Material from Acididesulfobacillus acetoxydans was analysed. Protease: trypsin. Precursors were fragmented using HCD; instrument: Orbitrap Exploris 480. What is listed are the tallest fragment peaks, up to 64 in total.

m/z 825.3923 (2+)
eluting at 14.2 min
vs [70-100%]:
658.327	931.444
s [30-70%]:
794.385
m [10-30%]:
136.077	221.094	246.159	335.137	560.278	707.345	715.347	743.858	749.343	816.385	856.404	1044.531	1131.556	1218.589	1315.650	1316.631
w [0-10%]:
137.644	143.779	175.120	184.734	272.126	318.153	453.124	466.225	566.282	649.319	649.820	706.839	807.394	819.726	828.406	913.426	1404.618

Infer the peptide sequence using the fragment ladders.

Neutral precursor mass: 1648.770 Da, from m/z 825.3923 at charge 2+.

Starting from water plus a proton (19.018), the y series reads from the C-terminus:
y1 175.120: +156.102 = R
y2 246.159: +71.039 = A
y(n) 560.278: +314.119 = possibly Q + W
y(n) 707.345: +147.067 = F
y(n) 794.385: +87.040 = S
y(n) 931.444: +137.059 = H
y(n) 1044.531: +113.087 = L/I
y(n) 1131.556: +87.025 = S
y(n) 1218.589: +87.033 = S
y(n) 1315.650: +97.061 = P
Whole peptide (MH+) minus the last y ion: 334.13 = a gap that this step does not resolve

From the N-terminus, the b series, with one proton (1.007) as its origin:
b2 221.094: +220.087 = possibly G + Y
b3 335.137: +114.043 = N
b(n) 856.404: +521.267 = a gap that this step does not resolve
b(n) 1404.618: +548.214 = a gap that this step does not resolve
MH+ minus water minus the last b ion: 227.15 = possibly A + R, or K + V

Result: <220.087>NPSSLHSF<314.119>AR, incomplete where a mass is shown. Leu and Ile weigh the same, so both are written L.

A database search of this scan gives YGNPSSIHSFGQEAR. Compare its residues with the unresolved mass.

The gap of 220.087 is YG, calculated 220.085.
The gap of 314.119 is GQE, calculated 314.123.
The peptide's calculated mass is 1648.759 Da.

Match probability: 0.99
Fragment matches:
y1+ +R 175.120
y2+ +A 246.159
y5+ +GQE 560.278
y6+ +F 707.345
y7+ +S 794.385
y8+ +H 931.444
y8++ 466.225
y9+ +I 1044.531
y10+ +S 1131.556
y10++ 566.282
y11+ +S 1218.589
y12+ +P 1315.650
y12++ 658.327
y13++ +N 715.347
y14++ +G 743.858
b2+ +YG 221.094
b3+ +N 335.137
b8+ 856.404
b13+ 1404.618
y8-H2O+ 913.426
y12-H2O++ 649.319
y12-NH3++ 649.820
y13-NH3++ 706.839
a8+ 828.406
prec-H2O++ 816.385
internal PSS 272.126
imm. Y 136.077